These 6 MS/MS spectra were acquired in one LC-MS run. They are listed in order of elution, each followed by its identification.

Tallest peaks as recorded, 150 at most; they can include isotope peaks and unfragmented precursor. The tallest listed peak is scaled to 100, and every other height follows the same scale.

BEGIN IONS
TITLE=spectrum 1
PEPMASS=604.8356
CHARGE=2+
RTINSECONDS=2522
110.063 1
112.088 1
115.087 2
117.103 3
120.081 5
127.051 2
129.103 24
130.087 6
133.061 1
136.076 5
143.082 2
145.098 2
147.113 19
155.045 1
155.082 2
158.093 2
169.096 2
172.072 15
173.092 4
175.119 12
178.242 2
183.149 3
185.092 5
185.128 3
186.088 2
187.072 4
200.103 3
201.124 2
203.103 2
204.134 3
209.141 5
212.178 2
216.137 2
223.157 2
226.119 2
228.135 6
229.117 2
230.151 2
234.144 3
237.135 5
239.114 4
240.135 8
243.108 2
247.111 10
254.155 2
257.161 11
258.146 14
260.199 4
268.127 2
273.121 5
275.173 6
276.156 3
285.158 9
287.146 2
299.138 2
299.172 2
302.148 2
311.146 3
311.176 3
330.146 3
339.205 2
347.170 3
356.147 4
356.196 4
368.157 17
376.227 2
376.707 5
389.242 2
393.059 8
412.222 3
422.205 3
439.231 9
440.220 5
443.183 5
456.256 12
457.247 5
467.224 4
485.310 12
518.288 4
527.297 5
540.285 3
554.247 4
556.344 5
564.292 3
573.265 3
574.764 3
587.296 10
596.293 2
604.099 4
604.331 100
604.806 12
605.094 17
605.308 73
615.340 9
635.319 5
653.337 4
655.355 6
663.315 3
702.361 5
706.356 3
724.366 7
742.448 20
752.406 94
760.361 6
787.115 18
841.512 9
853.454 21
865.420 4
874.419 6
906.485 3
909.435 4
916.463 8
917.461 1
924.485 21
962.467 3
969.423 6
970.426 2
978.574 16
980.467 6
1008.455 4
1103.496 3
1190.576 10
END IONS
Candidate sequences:
- TEHVSVAPLQK, probability 0.99
Mods: none | Formula: C53H89N15O17 | Explained intensity: 21% | From protein: Peptidase S1 domain-containing protein (g.13594, A0A1B6FM47)
Peak annotations:
129.103 y1-H2O
742.448 y7
147.113 y1
368.157 b3
978.574 y9
258.146 y2-NH3
485.310 y4
257.161 y2-H2O
841.512 y8
439.231 a4
724.366 b7
275.173 y2
130.087 y1-NH3
556.344 y5
635.319 b6-H2O
467.224 b4
653.337 b6
706.356 b7-H2O
339.205 PLQ internal
203.103 a2

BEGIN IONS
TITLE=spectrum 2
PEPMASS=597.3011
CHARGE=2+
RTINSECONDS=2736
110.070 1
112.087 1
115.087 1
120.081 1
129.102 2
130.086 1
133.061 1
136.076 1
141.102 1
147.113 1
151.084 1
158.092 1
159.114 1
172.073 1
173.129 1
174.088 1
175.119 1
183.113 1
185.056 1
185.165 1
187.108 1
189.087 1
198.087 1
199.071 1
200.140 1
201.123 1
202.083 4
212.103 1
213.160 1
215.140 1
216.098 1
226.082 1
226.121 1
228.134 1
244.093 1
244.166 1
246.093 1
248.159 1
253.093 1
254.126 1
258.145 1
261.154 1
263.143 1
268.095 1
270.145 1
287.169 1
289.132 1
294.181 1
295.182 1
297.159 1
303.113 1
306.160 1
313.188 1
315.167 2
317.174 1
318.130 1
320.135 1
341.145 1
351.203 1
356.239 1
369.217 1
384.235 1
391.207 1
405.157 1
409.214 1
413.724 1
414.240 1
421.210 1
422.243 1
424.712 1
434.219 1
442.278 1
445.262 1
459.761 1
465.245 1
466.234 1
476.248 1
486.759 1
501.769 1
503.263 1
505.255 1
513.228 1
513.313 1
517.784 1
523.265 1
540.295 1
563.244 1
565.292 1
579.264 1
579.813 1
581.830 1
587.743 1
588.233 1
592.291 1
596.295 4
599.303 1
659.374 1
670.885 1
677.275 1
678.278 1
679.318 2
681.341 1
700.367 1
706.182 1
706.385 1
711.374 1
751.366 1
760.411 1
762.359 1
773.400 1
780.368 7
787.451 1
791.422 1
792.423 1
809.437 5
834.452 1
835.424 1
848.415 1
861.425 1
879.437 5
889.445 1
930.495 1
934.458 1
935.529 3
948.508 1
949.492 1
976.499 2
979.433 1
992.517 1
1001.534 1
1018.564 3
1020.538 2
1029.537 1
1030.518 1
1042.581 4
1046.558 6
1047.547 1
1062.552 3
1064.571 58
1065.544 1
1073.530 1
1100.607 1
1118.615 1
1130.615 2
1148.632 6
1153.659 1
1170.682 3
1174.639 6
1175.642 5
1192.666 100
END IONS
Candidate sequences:
- SNIVTSSAQMR, probability 0.90
Mods: none | Formula: C47H84N16O18S | Explained intensity: 9% | From protein: Dynein heavy chain coiled coil stalk domain-containing protein (g.11571, A0A1B6EVF2)
Peak annotations:
780.368 y7
879.437 y8
202.083 b2
679.318 y6
315.167 b3
992.517 y9
175.119 y1
592.291 y5
861.425 y8-H2O
505.255 y4
287.169 a3
306.160 y2
414.240 b4
289.132 y2-NH3
185.056 b2-NH3
762.359 y7-H2O
112.087 imm(R-NH3)
174.088 a2
434.219 y3
297.159 b3-H2O
158.092 y1-NH3

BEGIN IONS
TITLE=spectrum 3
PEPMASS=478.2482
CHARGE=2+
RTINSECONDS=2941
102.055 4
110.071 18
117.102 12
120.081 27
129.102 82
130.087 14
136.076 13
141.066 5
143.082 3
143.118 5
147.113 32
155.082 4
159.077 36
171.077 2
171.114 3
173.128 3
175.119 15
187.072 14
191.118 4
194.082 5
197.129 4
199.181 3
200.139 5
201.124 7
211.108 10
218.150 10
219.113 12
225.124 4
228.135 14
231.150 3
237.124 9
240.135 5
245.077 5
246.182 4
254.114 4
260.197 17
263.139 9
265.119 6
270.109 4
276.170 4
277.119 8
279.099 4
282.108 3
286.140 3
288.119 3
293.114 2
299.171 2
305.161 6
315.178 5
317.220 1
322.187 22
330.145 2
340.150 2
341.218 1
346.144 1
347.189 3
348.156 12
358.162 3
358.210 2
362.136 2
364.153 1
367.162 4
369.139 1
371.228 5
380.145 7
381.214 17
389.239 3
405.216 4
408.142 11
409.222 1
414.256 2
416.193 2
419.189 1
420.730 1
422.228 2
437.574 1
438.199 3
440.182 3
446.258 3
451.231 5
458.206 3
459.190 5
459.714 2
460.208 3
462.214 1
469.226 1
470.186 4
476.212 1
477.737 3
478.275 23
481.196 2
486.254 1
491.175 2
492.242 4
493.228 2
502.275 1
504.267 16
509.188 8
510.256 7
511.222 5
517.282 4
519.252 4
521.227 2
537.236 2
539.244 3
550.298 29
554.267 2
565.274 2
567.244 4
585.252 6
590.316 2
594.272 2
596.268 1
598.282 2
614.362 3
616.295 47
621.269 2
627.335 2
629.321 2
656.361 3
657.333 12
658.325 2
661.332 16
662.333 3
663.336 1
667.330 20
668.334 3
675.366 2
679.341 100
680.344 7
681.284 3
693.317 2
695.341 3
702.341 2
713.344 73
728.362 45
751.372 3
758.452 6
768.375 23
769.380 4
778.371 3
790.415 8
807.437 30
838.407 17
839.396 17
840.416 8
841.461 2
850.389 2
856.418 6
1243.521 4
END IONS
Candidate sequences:
- VQAFEYAK, probability 0.99
Mods: none | Formula: C45H66N10O13 | Explained intensity: 29% | From protein: Cilia- and flagella-associated protein 91 (g.29663, A0A1B6FAT7)
Peak annotations:
129.102 y1-H2O
728.362 y6
147.113 y1
120.081 imm(F)
838.407 y7-H2O
381.214 y3
839.396 y7-NH3
130.087 y1-NH3
228.135 b2
136.076 imm(Y)
348.156 AFE internal
211.108 b2-NH3
218.150 y2
510.256 y4
201.124 y2-NH3
856.418 y7
511.222 AFEY internal
200.139 a2
102.055 imm(E)
492.242 y4-H2O
440.182 FEY internal
299.171 b3
330.145 AFE-H2O internal
493.228 y4-NH3
364.153 EYA internal
476.212 QAFE internal
Likely also present: DATYDEIK, charge 2, m/z 477.72; its peaks: b2 187.072, y2 260.197, b3 288.119, y3 389.239, y4 504.267, y5 667.330, y6 768.375

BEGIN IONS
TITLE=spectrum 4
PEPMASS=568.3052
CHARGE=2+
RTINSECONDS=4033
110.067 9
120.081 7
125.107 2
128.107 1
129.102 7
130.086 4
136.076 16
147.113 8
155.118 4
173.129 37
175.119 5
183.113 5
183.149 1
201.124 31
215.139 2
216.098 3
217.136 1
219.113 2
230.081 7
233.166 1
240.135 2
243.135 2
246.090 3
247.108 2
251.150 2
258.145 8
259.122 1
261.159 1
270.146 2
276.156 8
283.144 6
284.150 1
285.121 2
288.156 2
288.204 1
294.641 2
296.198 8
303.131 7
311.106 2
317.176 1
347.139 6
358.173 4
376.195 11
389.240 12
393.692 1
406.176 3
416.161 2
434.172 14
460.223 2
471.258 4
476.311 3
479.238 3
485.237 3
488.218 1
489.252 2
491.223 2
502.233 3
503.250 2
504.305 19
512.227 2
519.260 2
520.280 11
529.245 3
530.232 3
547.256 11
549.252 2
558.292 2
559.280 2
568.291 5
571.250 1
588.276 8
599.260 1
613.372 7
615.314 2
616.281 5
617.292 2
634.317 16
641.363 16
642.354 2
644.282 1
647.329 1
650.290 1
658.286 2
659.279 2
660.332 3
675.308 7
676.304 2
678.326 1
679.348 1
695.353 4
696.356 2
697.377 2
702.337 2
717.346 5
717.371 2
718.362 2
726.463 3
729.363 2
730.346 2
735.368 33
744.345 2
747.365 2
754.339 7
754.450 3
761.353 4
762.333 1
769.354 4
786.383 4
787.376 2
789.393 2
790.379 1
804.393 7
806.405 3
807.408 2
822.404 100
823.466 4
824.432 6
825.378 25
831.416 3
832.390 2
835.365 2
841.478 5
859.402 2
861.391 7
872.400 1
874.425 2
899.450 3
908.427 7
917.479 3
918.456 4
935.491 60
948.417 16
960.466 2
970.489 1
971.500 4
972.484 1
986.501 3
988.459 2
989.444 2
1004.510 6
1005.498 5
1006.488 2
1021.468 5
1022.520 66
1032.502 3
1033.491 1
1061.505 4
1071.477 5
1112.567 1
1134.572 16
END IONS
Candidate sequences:
- LSLSTNMIEK, probability 0.99
Mods: none | Formula: C48H86N12O17S | Explained intensity: 53% | From protein: Dynein axonemal light chain 1 (g.6666, A0A1B6FSZ3)
Peak annotations:
822.404 y7
1022.520 y9
935.491 y8
173.129 a2
735.368 y6
201.124 b2
634.317 y5
434.172 STNM internal
389.240 y3
520.280 y4
276.156 y2
258.145 y2-H2O
296.198 b3-H2O
147.113 y1
804.393 y7-H2O
129.102 y1-H2O
303.131 STN internal
1004.510 y9-H2O
347.139 TNM internal
1005.498 y9-NH3
183.113 b2-H2O
130.086 y1-NH3
918.456 y8-NH3
216.098 TN internal
917.479 y8-H2O
246.090 NM internal
460.223 TNMI internal
729.363 b7-H2O
243.135 IE internal
503.250 y4-NH3
285.121 STN-H2O internal
730.346 b7-NH3
747.365 b7
270.146 SLS-H2O internal
288.156 SLS internal
215.139 IE-CO internal
488.218 NMIE internal
Likely also present: RPIHHLSWSPDGGSR, charge 3, m/z 567.96; its peaks: y1 175.119, y4 376.195, y5 491.223, b4 504.305, y6 588.276, b5 641.363, y7 675.308, b6 754.450, b7 841.478, y8 861.391, y9 948.417, y10 1061.505

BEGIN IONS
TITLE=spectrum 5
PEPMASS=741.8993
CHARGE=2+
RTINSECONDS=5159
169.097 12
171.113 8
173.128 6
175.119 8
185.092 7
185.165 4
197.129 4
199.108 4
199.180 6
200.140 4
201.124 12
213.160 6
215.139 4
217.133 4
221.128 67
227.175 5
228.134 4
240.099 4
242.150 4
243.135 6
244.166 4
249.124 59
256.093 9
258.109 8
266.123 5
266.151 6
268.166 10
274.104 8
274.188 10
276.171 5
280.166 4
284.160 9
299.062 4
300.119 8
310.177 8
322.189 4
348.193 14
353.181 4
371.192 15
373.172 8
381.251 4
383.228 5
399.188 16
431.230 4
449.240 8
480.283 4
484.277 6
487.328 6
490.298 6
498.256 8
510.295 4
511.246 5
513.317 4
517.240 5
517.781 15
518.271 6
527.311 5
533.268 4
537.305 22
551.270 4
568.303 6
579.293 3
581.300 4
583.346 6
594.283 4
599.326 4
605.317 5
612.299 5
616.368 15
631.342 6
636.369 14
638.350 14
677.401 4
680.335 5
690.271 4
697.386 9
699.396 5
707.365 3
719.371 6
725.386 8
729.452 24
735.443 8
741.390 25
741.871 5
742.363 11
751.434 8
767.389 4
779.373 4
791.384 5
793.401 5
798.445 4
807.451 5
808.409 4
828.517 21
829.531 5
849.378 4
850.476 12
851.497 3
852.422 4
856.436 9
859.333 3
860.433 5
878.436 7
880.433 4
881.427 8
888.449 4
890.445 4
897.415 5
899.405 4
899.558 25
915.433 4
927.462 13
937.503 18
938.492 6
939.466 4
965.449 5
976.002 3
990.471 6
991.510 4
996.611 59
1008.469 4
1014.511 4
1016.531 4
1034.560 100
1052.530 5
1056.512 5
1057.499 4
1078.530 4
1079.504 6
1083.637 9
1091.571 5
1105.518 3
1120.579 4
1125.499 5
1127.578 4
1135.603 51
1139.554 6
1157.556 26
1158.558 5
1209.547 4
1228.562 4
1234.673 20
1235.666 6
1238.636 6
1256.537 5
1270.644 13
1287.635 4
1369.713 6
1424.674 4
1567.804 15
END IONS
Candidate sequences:
- TFVTPSDVVGGIYK, probability 0.99
Mods: none | Formula: C69H107N15O21 | Explained intensity: 36% | From protein: Calponin-homology (CH) domain-containing protein (g.39510, A0A1B6EYM8)
Peak annotations:
1034.560 y10
221.128 a2
249.124 b2
1135.603 y11
537.305 y5
1234.673 y12
937.503 y9
399.188 PSDV internal
517.781 y10^2+
371.192 DVVG internal
636.369 y6
348.193 b3
850.476 y8
735.443 y7
310.177 y2
300.119 PSD internal
449.240 b4
498.256 PSDVV internal
568.303 y11^2+
1235.666 y12 13C
228.134 GGI internal
480.283 y4
431.230 b4-H2O

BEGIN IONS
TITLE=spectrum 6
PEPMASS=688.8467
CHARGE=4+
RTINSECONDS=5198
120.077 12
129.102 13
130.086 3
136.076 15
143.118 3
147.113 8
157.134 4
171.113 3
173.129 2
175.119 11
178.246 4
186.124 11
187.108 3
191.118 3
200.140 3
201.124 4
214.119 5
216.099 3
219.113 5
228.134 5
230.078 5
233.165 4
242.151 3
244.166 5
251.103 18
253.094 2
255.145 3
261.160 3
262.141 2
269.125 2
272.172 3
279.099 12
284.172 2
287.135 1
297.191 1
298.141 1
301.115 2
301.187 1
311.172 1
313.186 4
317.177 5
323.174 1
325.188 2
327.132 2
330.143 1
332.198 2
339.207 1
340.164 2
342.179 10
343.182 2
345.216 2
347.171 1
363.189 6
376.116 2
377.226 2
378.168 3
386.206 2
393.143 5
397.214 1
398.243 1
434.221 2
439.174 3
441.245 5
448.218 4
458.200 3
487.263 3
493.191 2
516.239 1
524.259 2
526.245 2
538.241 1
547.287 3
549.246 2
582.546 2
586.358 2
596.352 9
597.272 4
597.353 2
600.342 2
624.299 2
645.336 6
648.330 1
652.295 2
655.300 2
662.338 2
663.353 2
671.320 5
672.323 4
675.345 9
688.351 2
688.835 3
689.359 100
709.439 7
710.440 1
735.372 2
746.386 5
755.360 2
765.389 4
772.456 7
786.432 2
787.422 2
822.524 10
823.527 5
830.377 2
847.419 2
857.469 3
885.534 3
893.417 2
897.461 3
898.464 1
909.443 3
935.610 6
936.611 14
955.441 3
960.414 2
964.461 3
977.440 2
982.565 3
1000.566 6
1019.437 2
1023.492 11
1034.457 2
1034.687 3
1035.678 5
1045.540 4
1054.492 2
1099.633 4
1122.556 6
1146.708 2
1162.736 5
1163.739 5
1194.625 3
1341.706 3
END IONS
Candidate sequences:
- AINTAVVGVSC[Carbamidomethyl]DSHFSHLAWINTPR, probability 0.90
Mods: carbamidomethylation on C11 | Formula: C121H186N36O36S | Explained intensity: 7% | From protein: thioredoxin-dependent peroxiredoxin (g.38126, A0A1B6FW33)
Peak annotations:
175.119 y1
157.134 a2
1194.625 y10
1341.706 y11
955.441 y16-H2O^2+
964.461 y16^2+
857.469 y7
255.145 y2-NH3
487.263 y4
272.172 y2
786.432 y6
600.342 y5

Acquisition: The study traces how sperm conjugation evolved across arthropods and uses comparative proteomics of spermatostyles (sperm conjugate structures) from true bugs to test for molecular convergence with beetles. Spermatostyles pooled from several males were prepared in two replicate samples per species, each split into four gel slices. The sample: organism: Cuerna striata; material: spermatostyles (pooled from several males); extract: SDS-PAGE gel slice, in-gel tryptic digest; fraction: gel slice 2. Cleaved with trypsin. The mass spectrometer was Orbitrap Fusion Lumos.